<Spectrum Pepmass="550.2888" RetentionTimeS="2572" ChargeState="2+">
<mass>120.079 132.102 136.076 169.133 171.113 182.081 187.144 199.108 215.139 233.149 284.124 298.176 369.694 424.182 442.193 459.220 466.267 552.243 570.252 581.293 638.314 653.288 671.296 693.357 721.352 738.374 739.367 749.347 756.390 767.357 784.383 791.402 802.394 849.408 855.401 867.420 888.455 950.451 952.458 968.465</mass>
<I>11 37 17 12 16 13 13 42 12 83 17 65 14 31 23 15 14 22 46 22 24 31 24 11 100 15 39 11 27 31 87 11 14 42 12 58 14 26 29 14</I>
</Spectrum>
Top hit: TPVPADGTQTL
Chance of being right: 0.98
PTMs: none | Molecular formula: C47H78N12O18 | Error: +6.7 ppm | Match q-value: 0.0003 | Protein match: Transforming acidic coiled-coil-containing protein 3 (TACC3, Q9Y6A5) | Residues: 281-291 | Organism: Homo sapiens | Observed mass: 1098.563 Da
Annotated peaks: y1 = 132.102 | a2 = 171.113 | b2 = 199.108 | y2-H2O = 215.139 | y2 = 233.149 | internal PAD = 284.124 | b3 = 298.176 | internal PADGT = 442.193 | b5 = 466.267 | internal PADGTQ = 570.252 | b6 = 581.293 | b7 = 638.314 | b8-H2O = 721.352 | b8 = 739.367 | y8-H2O = 784.383 | y8 = 802.394 | b9-H2O = 849.408 | b9 = 867.420 | b10-H2O = 950.451 | b10 = 968.465

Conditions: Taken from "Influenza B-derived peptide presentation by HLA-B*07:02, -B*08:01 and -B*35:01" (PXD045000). Sampled organism(s): Homo sapiens. Keep in mind that nobody digested this sample with a protease before measuring it. The mass spectrometer used for acquisition was Q Exactive.